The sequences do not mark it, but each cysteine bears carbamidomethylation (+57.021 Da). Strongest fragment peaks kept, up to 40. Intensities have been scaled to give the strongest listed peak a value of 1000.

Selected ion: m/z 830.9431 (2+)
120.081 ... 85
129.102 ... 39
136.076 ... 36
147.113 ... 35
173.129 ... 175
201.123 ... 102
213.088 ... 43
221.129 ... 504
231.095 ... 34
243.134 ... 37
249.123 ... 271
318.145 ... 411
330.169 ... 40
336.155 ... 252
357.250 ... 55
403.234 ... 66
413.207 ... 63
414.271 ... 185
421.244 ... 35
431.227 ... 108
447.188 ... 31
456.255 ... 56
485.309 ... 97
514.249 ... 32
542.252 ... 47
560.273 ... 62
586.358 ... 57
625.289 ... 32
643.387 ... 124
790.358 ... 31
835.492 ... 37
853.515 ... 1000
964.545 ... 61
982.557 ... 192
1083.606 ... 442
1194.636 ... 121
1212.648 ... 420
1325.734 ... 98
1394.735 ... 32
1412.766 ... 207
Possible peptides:
  TFSIETEPLGTAGPLK (prob. 99%)
Theoretical neutral mass: 1659.8720 Da; Precursor error: -0.2 ppm; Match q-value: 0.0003; Protein's organism: Verticillium dahliae; Observed mass: 1659.872 Da; Cleavage: one end was not made by the enzyme
Assignments: imm. F (120.081); y1-H2O+ (129.102); y1+ (147.113); int SI-CO (173.129); int SI (201.123); a2+ (221.129); int IE (243.134); b2+ (249.123); b3-H2O+ (318.145); int SIE (330.169); b3+ (336.155); y3+ (357.250); y4+ (414.271); b4-H2O+ (431.227); y5+ (485.309); b5-H2O+ (560.273); y6+ (586.358); b7-H2O+ (790.358); y9+ (853.515); y10-H2O+ (964.545); y10+ (982.557); y11+ (1083.606); y12-H2O+ (1194.636); y12+ (1212.648); y13+ (1325.734); y14+ (1412.766)

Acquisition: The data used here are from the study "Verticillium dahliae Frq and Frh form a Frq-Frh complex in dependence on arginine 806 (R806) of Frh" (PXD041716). Sample origin: Verticillium dahliae JR2. Experimental condition: strain: JR2; material: mycelium; medium: simulated xylem medium; time: 2 days; extract: GFP pull-down eluate. The proteins were cleaved with trypsin. Instrument: Q Exactive HF. The software merged each recognised isotope cluster into one peak at charge 1.